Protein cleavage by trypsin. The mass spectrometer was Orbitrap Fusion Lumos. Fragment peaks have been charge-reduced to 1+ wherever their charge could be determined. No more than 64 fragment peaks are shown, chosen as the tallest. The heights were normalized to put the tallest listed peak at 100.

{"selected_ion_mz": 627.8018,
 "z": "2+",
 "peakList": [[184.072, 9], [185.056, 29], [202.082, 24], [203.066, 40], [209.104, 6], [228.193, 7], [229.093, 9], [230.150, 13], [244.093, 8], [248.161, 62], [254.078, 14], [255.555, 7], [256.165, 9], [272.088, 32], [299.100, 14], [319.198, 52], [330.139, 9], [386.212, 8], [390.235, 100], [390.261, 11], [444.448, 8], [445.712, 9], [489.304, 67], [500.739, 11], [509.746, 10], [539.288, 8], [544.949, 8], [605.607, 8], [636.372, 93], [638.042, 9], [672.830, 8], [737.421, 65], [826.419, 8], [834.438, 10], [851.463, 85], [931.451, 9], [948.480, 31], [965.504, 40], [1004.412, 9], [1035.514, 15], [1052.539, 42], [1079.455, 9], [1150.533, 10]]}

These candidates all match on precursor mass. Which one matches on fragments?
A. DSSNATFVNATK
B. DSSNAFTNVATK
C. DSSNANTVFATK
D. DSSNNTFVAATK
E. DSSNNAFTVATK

Option D.

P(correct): 99%
Fragment annotation:
ion	m/z
y2	248.161
y3	319.198
y4	390.235
y5	489.304
y6	636.372
y7	737.421
y8	851.463
y9	965.504
y10	1052.539
b2	203.066
y2-18	230.150
y8-17	834.438
y9-17	948.480
y10-17	1035.514
b2-18	185.056
b3-18	272.088
internal SN-18	184.072
internal SN	202.082
internal NN	229.093
internal NNT	330.139